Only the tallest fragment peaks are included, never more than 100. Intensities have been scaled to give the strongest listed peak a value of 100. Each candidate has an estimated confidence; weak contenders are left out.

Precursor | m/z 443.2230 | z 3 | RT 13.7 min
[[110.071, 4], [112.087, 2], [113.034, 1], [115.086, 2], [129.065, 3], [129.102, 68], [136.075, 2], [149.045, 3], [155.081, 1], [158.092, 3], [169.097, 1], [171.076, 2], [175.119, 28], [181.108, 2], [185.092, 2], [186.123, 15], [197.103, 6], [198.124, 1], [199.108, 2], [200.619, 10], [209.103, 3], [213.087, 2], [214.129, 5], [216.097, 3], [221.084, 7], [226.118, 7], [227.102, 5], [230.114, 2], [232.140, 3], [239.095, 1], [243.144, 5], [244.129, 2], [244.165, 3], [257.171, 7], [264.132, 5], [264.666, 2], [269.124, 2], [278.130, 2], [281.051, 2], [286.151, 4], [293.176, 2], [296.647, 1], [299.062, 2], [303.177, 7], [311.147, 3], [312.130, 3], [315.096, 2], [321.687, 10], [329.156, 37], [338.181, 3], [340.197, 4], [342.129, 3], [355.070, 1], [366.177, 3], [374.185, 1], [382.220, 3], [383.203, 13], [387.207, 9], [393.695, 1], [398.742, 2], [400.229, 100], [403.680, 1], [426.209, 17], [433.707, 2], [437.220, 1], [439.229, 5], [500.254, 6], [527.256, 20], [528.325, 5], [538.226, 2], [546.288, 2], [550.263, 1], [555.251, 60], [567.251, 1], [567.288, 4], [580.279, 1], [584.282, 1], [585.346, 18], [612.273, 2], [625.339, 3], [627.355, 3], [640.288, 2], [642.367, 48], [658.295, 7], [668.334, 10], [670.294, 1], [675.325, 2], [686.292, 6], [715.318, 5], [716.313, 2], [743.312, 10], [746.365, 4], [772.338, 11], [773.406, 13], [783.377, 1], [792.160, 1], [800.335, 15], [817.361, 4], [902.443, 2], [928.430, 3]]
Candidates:
- GRDPEMGGKPQR (almost certain, 99%)
Modified residues: none | Chemical formula: C53H90N20O18S | Bond coverage: 10 of 11 | Source protein: T-cell surface glycoprotein CD3 zeta chain (CD247, P20963) | Protein's organism: Homo sapiens | Order not fixed by the main ion series: G1-R2
Assigned peaks: 175.12 y1, 303.18 y2, 400.23 y3, 200.62 y3 2+, 528.33 y4, 264.67 y4 2+, 585.35 y5, 293.18 y5 2+, 642.37 y6, 321.69 y6 2+, 773.41 y7, 387.21 y7 2+, 902.44 y8, 500.25 y9 2+, 214.13 b2, 329.16 b3, 426.21 b4, 555.25 b5, 278.13 b5 2+, 686.29 b6, 743.31 b7, 800.34 b8, 928.43 b9, 158.09 y1-NH3, 286.15 y2-NH3, 382.22 y3-H2O, 383.20 y3-NH3, 625.34 y6-NH3, 197.10 b2-NH3, 311.15 b3-H2O, 312.13 b3-NH3, 538.23 b5-NH3, 269.12 b5-H2O 2+, 527.26 a5, 658.30 a6, 715.32 a7, 772.34 a8, 437.22 precursor-H2O 3+, 185.09 internal-DP-CO, 186.12 internal-GK, 198.12 internal-PQ-CO, 199.11 internal-PE-CO, 213.09 internal-DP, 226.12 internal-PQ, 227.10 internal-PE, 243.14 internal-GGK, 340.20 internal-GGKP, 342.13 internal-DPE, 374.19 internal-MGGK, 112.09 Imm-R-NH3

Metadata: organism=Homo sapiens. Conditions of this sample: clinical group: histologically normal; time: adult; material: CD8+ T cells; extract: basic reversed-phase peptide fractionation; method: basic reversed-phase fractionation, LTQ Orbitrap Elite; fraction: 11. enzyme=trypsin. How were the ions fragmented? By HCD.